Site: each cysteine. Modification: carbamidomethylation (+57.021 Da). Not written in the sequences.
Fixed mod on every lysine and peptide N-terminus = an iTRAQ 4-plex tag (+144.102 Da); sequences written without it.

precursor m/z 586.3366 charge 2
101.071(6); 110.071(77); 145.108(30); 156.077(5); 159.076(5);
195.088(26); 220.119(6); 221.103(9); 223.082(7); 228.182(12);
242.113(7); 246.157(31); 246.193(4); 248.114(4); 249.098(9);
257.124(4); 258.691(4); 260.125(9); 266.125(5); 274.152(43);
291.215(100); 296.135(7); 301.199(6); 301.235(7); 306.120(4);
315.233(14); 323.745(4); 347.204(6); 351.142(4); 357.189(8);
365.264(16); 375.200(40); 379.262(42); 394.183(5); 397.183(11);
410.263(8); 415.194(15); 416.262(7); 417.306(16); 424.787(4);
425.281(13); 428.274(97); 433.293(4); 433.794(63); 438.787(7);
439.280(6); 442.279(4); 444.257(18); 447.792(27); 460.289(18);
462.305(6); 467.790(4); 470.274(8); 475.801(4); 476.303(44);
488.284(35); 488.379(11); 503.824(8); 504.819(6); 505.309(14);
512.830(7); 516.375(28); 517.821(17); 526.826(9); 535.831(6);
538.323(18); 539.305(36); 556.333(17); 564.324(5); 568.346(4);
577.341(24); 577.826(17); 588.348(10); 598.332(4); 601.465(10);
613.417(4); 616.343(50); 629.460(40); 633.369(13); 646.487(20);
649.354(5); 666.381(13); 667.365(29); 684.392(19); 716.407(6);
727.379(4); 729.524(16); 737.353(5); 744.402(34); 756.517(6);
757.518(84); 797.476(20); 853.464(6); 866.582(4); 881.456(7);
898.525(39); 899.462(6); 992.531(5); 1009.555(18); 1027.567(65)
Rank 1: ETLQQHK, 99%
Share of listed intensity explained: 48%
Species: Mus musculus
Observed mass: 1170.659 Da
Order not shown by the fragments: none
Peak assignments: 291.22 [y1], 428.27 [y2], 110.07 [imm(H)], 616.34 [b4], 274.15 [b1], 375.20 [b2], 898.53 [y6], 539.31 [y3-17], 488.28 [b3], 744.40 [b5], 246.16 [a1], 145.11 [whole tag], 667.37 [y4-17], 797.48 [y5], 684.39 [y4], 460.29 [a3], 538.32 [y3-18], 577.83 [precursor-17^2], 556.33 [y3], 666.38 [y4-18], 588.35 [a4], 410.26 [y2-18], 470.27 [b3-18], 357.19 [b2-18], 881.46 [b6], 853.46 [a6], 347.20 [a2], 101.07 [imm(Q)], 716.41 [a5], 266.13 [internal QH], 394.18 [internal QQH], 727.38 [b5-17], 598.33 [b4-18], 257.12 [internal QQ]

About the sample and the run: This one is from Mus musculus. The sample: material: sperm; itraq mix: Cmtm4 knockout and wild type. Proteolysis was carried out with trypsin. MS used: Q Exactive.